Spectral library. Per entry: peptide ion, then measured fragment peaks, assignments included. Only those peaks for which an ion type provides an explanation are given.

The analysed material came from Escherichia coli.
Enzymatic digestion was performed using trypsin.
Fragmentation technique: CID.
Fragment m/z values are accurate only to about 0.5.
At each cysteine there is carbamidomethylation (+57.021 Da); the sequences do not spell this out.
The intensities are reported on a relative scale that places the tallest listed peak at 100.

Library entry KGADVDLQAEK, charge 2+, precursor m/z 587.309
347.13	12	y3+
354.10	8	b4-H2O+
355.10	9	b4-NH3+
372.18	20	b4+
568.23	9	b6-H2O+
569.18	100	b6-NH3+
578.51	62	prec-H2O++
699.24	7	b7+
703.25	19	y6+
802.27	36	y7+
827.30	10	b8+
898.30	15	b9+
917.31	10	y8+
988.35	15	y9+
1027.39	29	b10+
1045.40	71	y10+
1046.37	21	y10+ isotope
Assignment confidence: near certain

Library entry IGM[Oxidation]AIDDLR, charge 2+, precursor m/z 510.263
175.11	6	y1+
288.14	100	y2+
318.08	8	b3+
361.09	9	a4+
389.09	26	b4+
389.99	6	b4+ isotope
403.15	18	y3+
425.28	90	y7++
453.79	22	y8++
501.23	51	prec-H2O++
518.17	49	y4+
519.18	14	y4+ isotope
617.24	10	b6+
631.25	67	y5+
632.23	13	y5+ isotope
702.27	90	y6+
703.30	25	y6+ isotope
732.23	55	b7+
733.22	13	b7+ isotope
849.31	18	y7+
906.30	36	y8+
907.28	11	y8+ isotope
Assignment confidence: near certain